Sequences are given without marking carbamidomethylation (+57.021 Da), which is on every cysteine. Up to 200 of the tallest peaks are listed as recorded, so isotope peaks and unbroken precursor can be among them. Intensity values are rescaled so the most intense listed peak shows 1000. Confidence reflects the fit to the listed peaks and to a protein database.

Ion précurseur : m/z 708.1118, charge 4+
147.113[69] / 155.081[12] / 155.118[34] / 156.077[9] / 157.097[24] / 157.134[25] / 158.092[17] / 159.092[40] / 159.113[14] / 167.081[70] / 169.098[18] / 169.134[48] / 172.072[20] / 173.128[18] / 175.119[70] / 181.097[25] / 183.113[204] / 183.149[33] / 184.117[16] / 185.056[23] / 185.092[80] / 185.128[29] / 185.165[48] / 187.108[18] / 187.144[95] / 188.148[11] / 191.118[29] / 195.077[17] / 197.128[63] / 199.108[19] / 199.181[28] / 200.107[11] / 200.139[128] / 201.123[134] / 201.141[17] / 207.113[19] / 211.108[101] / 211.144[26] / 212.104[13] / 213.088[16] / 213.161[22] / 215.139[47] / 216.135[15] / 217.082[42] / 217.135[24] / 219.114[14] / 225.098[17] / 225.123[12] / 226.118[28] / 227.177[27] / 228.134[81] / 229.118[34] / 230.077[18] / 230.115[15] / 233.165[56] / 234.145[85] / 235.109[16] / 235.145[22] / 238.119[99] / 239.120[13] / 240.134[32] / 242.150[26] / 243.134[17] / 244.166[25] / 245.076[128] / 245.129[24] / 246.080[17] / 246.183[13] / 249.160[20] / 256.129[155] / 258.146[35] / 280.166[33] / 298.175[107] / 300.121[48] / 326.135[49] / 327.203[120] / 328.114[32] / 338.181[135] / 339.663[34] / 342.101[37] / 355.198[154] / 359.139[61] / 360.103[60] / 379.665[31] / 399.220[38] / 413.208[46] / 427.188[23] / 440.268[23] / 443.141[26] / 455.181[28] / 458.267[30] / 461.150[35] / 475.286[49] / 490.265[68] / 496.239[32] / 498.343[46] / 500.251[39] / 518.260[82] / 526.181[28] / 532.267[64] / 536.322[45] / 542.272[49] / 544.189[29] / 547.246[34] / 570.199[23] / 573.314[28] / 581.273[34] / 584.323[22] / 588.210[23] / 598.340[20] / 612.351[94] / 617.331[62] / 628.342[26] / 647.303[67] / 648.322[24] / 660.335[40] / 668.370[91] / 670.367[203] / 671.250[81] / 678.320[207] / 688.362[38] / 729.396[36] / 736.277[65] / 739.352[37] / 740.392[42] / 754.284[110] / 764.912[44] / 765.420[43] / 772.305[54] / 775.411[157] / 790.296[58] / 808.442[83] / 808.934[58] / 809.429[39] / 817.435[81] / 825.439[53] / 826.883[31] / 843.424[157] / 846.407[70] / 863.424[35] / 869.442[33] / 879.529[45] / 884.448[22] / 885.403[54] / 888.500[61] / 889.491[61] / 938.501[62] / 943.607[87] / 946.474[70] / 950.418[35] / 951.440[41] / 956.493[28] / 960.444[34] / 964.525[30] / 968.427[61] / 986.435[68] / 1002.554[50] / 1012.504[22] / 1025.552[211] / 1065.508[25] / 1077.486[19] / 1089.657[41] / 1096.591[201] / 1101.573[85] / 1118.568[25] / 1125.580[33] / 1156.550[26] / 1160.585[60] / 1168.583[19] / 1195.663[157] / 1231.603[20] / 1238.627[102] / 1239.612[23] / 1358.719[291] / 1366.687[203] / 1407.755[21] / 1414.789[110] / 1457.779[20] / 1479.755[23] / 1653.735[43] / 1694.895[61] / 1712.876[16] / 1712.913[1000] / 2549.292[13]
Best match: EVDEDTTITIPSAVYVAHLYHQISK - very high, 99%
Chemical formula: C127H197N31O42
Error: -1.8 ppm
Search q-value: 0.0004
Precursor neutral mass: 2828.418 Da
Order not shown by the fragments: E1-V2, D3-D5, I8-I10, Q22-I23
Assignments: 147.11 = y1; 201.12 = a2; 211.11 = b2-H2O; 216.14 = y2-H2O; 229.12 = b2; 234.15 = y2; 238.12 = internal-PSA-H2O; 239.12 = internal-PSA-H2O 13C; 240.13 = internal-SAV-H2O; 256.13 = internal-PSA; 258.15 = internal-SAV; 280.17 = internal-IPS-H2O; 298.18 = internal-IPS; 326.14 = b3-H2O; 355.20 = internal-PSAV; 360.10 = internal-DED; 399.22 = y10(3+); 455.18 = b4-H2O; 458.27 = y4-NH3; 461.15 = internal-DEDT; 475.29 = y4; 518.26 = internal-PSAVY; 542.27 = internal-LYHQ; 570.20 = b5-H2O; 588.21 = b5; 598.34 = y10(2+); 612.35 = y5; 617.33 = internal-PSAVYV; 671.25 = b6-H2O; 729.40 = y12(2+); 764.91 = y13(2+); 765.42 = y13(2+) 13C; 772.31 = b7-H2O; 775.41 = y6; 790.30 = b7; 808.44 = y14(2+); 888.50 = y7; 986.44 = b9-H2O; 1025.55 = y8; 1096.59 = y9; 1195.66 = y10; 1358.72 = y11; 1457.78 = y12; 1694.90 = y15-H2O; 1712.91 = y15

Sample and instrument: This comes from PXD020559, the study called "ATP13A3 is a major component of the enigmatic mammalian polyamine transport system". Organism of origin: Cricetulus griseus. The study asks why mutant Chinese hamster ovary cells (CHO-MG) take up less polyamine and resist the polyamine synthesis inhibitor MGBG. Label-free membrane proteomics compared four biological replicates each of wild-type CHO and CHO-MG cells, alongside genome sequencing and knockdown or complementation of ATP13A3. Conditions of this sample: strain: CHO cells; material: cells; extract: membrane fraction. The proteins were cleaved with trypsin. The data come from Q Exactive HF. Fragment m/z values are singly charged equivalents where a charge could be assigned, and as recorded otherwise.